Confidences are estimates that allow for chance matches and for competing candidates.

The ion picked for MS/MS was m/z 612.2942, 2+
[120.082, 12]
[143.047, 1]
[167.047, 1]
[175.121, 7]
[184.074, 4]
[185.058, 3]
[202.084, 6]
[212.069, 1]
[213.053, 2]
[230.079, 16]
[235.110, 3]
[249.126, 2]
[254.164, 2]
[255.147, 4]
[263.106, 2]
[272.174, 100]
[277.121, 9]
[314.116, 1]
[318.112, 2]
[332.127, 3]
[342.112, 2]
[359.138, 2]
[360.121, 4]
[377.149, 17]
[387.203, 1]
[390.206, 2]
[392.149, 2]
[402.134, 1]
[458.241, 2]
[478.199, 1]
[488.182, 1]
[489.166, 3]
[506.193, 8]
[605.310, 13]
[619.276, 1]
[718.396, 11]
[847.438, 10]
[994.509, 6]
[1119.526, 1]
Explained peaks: 175.121 y1, 272.174 y2, 387.203 y3, 458.241 y4, 605.310 y5, 718.396 y6, 847.438 y7, 994.509 y8, 230.079 b2, 377.149 b3, 506.193 b4, 619.276 b5, 254.164 y2-18, 255.147 y2-17, 212.069 b2-18, 213.053 b2-17, 359.138 b3-18, 360.121 b3-17, 488.182 b4-18, 489.166 b4-17, 202.084 a2, 478.199 a4, 235.110 int DF-28, 249.126 int FE-28, 263.106 int DF, 277.121 int FE, 390.206 int FEI, 392.149 int DFE, 120.082 imm. F
Candidate: NDFEIFADPR
Conf.: 0.99
Modifications: none; Elemental formula: C55H78N14O18; Calculated monoisotopic mass: 1222.5619 Da; Precursor error: +9.8 ppm; Matched intensity: 93%; Organism: Homo sapiens; Observed mass: 1222.574 Da; Order taken from the database: N1-D2

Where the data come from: Origin (species): Homo sapiens. Dissociation method: HCD.